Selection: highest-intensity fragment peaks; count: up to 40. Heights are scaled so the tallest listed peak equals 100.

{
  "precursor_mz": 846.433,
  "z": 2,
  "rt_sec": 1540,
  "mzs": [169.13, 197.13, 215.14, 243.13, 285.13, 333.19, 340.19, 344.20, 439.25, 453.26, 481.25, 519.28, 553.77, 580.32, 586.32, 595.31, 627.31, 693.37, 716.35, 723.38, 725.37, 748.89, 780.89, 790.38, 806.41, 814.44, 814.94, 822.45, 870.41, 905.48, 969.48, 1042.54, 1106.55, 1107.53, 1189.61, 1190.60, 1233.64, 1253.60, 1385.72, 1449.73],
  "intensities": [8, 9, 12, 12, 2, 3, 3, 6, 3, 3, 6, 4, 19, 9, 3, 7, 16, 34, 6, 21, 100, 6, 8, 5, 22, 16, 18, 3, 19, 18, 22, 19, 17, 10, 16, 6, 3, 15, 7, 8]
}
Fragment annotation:
333.19	y3
519.28	y5
870.41	y8
553.77	y10 2+
1253.60	y11
627.31	y11 2+
1449.73	y13
725.37	y13 2+
243.13	b2
340.19	b3
439.25	b4
586.32	b5
723.38	b6
822.45	b7
969.48	b8
806.41	y8-CH4SO
905.48	y9-CH4SO
1042.54	y10-CH4SO
1189.61	y11-CH4SO
1385.72	y13-CH4SO
693.37	y13-CH4SO 2+
780.89	y14-H2O 2+
215.14	a2
169.13	int. PV-CO
197.13	int. PV
285.13	int. FH
344.20	int. PVF
481.25	int. PVFH
580.32	int. PVFHV
Peptide matches:
#1 IEPVFHVM[+15.9949]GFSVTGR | firm
PTMs: oxidation on M8 | Molecular formula: C77H118N20O21S | Theoretical neutral mass: 1690.8501 Da | Intensity explained: 82% | Precursor neutral mass: 1690.851 Da | Order taken from the database: I1-E2, G9-F10, S11-V12, T13-R15

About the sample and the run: This one is from Homo sapiens. Sample conditions: run type: fraction series; strain: HEK293; material: cells; fraction: 16. For digestion, trypsin was used. Note that fragmentation was by HCD.